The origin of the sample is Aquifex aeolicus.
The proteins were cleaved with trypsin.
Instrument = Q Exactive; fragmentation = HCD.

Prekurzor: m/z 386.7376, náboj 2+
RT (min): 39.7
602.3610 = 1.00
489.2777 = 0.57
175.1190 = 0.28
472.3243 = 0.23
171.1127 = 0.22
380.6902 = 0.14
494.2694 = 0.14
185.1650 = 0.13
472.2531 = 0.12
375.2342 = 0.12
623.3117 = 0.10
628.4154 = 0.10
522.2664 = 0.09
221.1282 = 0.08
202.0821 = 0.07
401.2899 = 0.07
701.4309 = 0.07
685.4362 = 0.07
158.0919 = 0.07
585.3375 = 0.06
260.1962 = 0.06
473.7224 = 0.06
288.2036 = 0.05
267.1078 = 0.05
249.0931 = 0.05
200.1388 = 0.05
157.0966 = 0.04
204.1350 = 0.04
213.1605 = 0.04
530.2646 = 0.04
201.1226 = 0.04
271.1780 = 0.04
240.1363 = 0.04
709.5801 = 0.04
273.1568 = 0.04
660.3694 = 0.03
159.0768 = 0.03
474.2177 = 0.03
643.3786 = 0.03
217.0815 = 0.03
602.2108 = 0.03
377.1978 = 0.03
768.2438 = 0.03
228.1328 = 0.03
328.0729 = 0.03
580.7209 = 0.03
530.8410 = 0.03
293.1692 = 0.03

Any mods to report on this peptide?
No modification to report.

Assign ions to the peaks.
  158.0919 y1-NH3
  171.1127 b2
  175.1190 y1
  185.1650 internal-VI-CO
  200.1388 internal-IN-CO
  201.1226 internal-SL
  202.0821 internal-NS
  213.1605 internal-VI
  228.1328 internal-IN
  271.1780 y2-NH3
  288.2036 y2
  293.1692 y5-NH3 2+
  375.2342 y3
  472.2531 y4-NH3
  489.2777 y4
  585.3375 y5-NH3
  602.3610 y5
  701.4309 y6

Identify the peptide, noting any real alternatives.
AVINSLR
Confidence in the match: 0.99